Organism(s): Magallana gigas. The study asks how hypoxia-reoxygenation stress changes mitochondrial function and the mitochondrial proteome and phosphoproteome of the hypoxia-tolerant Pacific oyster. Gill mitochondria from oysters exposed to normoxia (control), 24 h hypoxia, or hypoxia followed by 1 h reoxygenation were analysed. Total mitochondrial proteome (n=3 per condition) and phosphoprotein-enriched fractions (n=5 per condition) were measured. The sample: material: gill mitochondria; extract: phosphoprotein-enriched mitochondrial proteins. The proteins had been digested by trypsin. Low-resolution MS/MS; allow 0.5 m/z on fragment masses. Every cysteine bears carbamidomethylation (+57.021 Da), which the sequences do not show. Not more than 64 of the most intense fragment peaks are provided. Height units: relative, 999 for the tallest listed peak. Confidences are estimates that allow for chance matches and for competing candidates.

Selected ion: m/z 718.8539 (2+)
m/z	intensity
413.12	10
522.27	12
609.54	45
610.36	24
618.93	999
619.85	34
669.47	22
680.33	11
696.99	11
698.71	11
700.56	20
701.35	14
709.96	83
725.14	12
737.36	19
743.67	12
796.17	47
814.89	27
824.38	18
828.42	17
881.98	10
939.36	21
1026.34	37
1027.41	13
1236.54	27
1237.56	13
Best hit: VTPLSDSGASFAER (99%)
Modifications: none
Theoretical neutral mass: 1435.6943 Da
Explained intensity: 80%
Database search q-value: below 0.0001
Species: Magallana gigas
Observed mass: 1435.693 Da
Annotation: y(4) = 522.27 | y(6) = 680.33 | y(9) = 939.36 | y(10) = 1026.34 | y(12) = 1236.54 | y(12)^2+ = 618.93 | y(13)^2+ = 669.47 | b(9) = 828.42 | p-H2O^2+ = 709.96 | y(10) isotope = 1027.41 | y(12) isotope = 1237.56